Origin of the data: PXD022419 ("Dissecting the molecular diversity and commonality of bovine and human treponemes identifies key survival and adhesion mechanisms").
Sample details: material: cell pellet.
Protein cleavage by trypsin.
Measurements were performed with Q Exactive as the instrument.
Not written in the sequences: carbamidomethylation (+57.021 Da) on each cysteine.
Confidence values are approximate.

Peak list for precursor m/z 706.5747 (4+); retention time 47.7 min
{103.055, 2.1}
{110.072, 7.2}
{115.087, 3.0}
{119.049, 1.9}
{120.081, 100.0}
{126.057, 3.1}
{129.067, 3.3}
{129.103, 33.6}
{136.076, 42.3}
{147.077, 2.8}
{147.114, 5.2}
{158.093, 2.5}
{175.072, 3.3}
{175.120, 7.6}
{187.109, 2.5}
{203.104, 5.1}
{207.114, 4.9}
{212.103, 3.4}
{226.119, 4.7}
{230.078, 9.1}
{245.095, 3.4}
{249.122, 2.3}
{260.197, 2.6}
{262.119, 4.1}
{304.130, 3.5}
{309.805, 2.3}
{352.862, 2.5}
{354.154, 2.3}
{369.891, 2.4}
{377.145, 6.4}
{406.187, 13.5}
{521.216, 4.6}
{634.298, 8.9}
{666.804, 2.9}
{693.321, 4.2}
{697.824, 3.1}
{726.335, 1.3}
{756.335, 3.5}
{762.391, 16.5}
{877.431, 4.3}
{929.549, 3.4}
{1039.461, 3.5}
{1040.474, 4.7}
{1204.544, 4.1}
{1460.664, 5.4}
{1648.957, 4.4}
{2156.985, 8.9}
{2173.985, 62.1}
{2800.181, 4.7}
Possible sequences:
1. SSFNDVPPNNQYKEYYDKLDACR (very strong)
Mass error: +3.2 ppm; Backbone bonds with an ion: 11 of 22; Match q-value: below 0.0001
Matched peaks:
{103.055, 2.1} ?
{110.072, 7.2} ?
{115.087, 3.0} ?
{119.049, 1.9} ?
{120.081, 100.0} immonium F
{126.057, 3.1} ?
{129.067, 3.3} ?
{129.103, 33.6} ?
{136.076, 42.3} immonium Y
{147.077, 2.8} a2
{147.114, 5.2} ?
{158.093, 2.5} y1-NH3
{175.072, 3.3} b2
{175.120, 7.6} y1
{187.109, 2.5} ?
{203.104, 5.1} ?
{207.114, 4.9} ?
{212.103, 3.4} int. PN
{226.119, 4.7} ?
{230.078, 9.1} int. ND
{245.095, 3.4} ?
{249.122, 2.3} ?
{260.197, 2.6} ?
{262.119, 4.1} int. FN
{304.130, 3.5} b3-H2O
{309.805, 2.3} ?
{352.862, 2.5} ?
{354.154, 2.3} ?
{369.891, 2.4} ?
{377.145, 6.4} int. FND
{406.187, 13.5} y3
{521.216, 4.6} y4
{634.298, 8.9} y5
{666.804, 2.9} y10++
{693.321, 4.2} ?
{697.824, 3.1} ?
{726.335, 1.3} ?
{756.335, 3.5} ?
{762.391, 16.5} y6
{877.431, 4.3} y7
{929.549, 3.4} ?
{1039.461, 3.5} ?
{1040.474, 4.7} y8
{1204.544, 4.1} ?
{1460.664, 5.4} y11
{1648.957, 4.4} ?
{2156.985, 8.9} y17-NH3
{2173.985, 62.1} y17
{2800.181, 4.7} ?